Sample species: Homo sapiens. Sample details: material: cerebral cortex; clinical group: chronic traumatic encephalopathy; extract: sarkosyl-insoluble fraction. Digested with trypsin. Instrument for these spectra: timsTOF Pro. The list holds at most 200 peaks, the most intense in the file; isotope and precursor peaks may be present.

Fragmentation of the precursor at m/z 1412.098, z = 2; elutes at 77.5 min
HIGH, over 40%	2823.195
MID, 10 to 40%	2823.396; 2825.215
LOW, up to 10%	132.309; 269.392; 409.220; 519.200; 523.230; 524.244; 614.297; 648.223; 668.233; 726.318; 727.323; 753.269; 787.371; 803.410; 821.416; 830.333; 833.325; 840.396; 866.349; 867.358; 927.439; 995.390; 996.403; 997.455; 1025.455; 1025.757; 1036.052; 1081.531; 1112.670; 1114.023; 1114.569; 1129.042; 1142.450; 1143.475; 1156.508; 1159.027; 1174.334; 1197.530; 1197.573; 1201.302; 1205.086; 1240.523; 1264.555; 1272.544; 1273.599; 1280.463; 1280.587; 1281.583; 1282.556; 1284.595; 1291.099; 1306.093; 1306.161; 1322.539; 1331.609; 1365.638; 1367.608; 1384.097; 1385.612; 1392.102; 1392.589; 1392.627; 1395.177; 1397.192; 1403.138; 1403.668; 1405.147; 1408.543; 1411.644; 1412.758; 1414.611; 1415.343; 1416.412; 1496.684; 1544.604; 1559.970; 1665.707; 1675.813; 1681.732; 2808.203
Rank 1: SEQSSM[Oxidation]SIEFGQESPEQSLAMDFSR
How sure: 0.90
Monoisotopic mass: 2822.2011 Da
Share of listed intensity explained: 50%
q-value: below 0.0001
From protein: Microtubule-associated protein 1B (MAP1B, P46821)
Position in protein: 1640-1664
Protein's organism: Homo sapiens
Order taken from the database: S1-S5, M6-S7, G11-Q12, P15-L19, A20-M21, F23-R25
Assigned peaks:
m/z 409.220: y3+
m/z 519.200: b5+
m/z 524.244: y4+
m/z 648.223: b6-H2O+
m/z 726.318: y6+
m/z 753.269: b7+
m/z 866.349: b8+
m/z 995.390: b9+
m/z 1142.450: b10+
m/z 1280.587: y11+
m/z 1281.583: y11+ iso1
m/z 1367.608: y12+
m/z 1496.684: y13+
m/z 1681.732: y15+
m/z 2823.195: prec+